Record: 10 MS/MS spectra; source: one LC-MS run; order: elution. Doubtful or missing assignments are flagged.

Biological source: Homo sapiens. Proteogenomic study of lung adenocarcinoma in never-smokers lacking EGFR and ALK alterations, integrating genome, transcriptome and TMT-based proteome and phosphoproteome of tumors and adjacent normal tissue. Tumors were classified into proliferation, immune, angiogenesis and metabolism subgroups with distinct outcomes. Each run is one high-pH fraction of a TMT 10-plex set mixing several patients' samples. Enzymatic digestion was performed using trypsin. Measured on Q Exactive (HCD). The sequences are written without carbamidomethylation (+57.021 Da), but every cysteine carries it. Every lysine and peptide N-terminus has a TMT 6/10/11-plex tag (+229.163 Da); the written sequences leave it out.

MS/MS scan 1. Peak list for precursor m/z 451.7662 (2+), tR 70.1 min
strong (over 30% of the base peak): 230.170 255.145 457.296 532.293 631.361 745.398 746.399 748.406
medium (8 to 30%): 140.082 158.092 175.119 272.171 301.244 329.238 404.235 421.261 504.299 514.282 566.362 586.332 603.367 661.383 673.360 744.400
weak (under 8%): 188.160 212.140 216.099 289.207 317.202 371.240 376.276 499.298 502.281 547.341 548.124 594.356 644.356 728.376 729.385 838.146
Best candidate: not identified

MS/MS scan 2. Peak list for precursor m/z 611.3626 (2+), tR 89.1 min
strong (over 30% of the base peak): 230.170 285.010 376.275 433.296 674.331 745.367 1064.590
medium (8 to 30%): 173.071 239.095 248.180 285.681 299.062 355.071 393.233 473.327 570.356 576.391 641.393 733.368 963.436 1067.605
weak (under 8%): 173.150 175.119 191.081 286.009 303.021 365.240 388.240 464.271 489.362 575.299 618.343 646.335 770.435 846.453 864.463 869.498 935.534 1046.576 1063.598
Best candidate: GSSNASLK
Confidence: high
Other possibilities: none close
Source protein: Phosphatidate phosphatase LPIN2 (LPIN2, Q92539)
Explained peaks:
intact tag: 230.170
y1: 376.275
y2: 489.362
b4: 575.299
y3: 576.391
a5: 618.343
b5: 646.335
b6: 733.368
b7: 846.453
y7: 935.534

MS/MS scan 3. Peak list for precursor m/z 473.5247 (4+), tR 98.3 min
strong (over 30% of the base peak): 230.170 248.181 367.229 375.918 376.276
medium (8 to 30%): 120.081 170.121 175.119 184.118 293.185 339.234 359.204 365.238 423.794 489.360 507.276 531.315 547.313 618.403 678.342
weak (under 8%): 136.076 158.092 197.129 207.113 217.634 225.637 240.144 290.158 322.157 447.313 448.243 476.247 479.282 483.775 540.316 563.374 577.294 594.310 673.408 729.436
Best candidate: none found

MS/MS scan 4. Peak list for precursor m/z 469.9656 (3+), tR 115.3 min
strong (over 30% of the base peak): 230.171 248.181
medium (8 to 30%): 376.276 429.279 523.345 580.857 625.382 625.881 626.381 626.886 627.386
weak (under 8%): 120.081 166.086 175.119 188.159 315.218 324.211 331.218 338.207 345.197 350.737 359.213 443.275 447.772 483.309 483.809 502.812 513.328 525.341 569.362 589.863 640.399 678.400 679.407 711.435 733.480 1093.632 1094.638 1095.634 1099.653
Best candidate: none found

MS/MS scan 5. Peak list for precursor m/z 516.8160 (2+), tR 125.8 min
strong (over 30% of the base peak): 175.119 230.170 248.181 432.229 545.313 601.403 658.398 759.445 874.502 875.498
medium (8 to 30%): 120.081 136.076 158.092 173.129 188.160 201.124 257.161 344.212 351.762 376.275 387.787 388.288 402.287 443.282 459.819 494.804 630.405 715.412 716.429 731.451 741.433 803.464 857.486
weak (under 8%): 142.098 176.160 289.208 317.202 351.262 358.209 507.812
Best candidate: SDLLTVR
Confidence: low
Other possibilities: DSLLTVR, very low; DSILTVR, very low
Explained peaks for the leading candidate:
y1-NH3: 158.092
internal TV-CO: 173.129
y1: 175.119
internal TV: 201.124
intact tag: 230.170
y2-NH3: 257.161
a1: 289.208
b1: 317.202
y3-NH3: 358.209
b2: 432.229
p-H2O^2: 507.812
b3: 545.313
y5: 601.403
a4: 630.405
b4: 658.398
y6: 716.429
a5: 731.451
b5-H2O: 741.433
b5: 759.445

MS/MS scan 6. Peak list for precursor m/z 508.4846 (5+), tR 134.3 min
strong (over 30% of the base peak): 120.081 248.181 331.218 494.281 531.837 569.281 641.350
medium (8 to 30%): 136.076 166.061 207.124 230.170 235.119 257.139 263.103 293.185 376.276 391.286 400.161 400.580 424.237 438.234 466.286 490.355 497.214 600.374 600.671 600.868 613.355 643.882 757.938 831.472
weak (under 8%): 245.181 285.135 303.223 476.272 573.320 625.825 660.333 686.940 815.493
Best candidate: no peptide assigned

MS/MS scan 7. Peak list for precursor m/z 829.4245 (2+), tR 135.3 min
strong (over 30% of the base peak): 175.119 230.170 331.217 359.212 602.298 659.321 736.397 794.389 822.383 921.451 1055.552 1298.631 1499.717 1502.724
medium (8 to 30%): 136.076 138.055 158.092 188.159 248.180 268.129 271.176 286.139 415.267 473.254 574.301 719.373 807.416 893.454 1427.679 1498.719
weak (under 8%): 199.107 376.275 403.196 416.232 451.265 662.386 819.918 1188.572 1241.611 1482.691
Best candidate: unassigned

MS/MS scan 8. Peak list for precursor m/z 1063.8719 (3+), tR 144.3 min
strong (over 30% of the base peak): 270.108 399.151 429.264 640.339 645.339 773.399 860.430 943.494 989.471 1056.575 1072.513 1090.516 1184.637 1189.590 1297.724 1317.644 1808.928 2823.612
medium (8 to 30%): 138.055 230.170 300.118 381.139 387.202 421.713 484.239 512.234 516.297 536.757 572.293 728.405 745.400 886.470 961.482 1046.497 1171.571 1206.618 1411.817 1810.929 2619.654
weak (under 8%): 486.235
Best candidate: GAASEQSETVQPGDEILQLGGTAM[Oxidation]QGLTR
Confidence: high
Other possibilities: none close
Source protein: Pro-interleukin-16 (IL16, Q14005)
Explained peaks:
intact tag: 230.170
internal PGD: 270.108
internal PGDE: 399.151
b3: 429.264
internal PGDEI: 512.234
b4: 516.297
b5: 645.339
y7-CH4SO: 728.405
a6: 745.400
b6: 773.399
b7: 860.430
y9-CH4SO: 886.470
y10-CH4SO: 943.494
a8: 961.482
b8: 989.471
y11-CH4SO: 1056.575
b9-H2O: 1072.513
b9: 1090.516
b10-H2O: 1171.571
y12-CH4SO: 1184.637
b10: 1189.590
y13-CH4SO: 1297.724
b11: 1317.644

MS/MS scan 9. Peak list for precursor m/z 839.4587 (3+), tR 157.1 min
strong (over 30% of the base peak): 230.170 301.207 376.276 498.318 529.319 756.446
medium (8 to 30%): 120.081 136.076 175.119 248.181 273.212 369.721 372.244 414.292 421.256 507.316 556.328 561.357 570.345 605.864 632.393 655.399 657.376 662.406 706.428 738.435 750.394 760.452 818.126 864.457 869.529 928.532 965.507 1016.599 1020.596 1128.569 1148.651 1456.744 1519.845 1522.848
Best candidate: no reliable match

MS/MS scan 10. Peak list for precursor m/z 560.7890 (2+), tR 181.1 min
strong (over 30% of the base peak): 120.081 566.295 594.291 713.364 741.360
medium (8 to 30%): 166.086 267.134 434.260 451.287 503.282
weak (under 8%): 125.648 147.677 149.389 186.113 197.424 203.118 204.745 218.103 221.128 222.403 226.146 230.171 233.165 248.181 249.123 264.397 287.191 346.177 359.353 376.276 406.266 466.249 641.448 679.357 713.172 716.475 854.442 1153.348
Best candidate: no reliable match